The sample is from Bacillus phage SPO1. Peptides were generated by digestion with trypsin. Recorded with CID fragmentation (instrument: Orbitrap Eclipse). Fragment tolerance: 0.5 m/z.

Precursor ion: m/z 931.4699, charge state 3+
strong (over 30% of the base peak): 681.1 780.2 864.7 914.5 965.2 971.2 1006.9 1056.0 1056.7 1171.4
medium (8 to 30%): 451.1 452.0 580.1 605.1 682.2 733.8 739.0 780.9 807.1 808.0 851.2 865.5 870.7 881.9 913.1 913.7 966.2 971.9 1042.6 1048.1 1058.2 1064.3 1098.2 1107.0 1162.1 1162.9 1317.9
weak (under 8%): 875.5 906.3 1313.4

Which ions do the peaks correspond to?
y1 at 451.1; y2 at 580.1; y3 at 681.1; y4 at 780.2; y5 at 851.2; y6 at 965.2; y7 at 1064.3; b4 at 739.0; b8++ at 605.1; b10++ at 733.8; b11++ at 807.1; b12++ at 864.7; b13++ at 914.5; b14++ at 971.2; b15++ at 1006.9; b16++ at 1056.7; b17++ at 1107.0; b18++ at 1171.4; b17-NH3++ or b17-H2O++ at 1098.2; y3 13C at 682.2; y6 13C at 966.2

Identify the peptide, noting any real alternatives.
[TMTpro]-FTGEHFADQEFDVNAVTEK[TMTpro] (almost certain, 99%)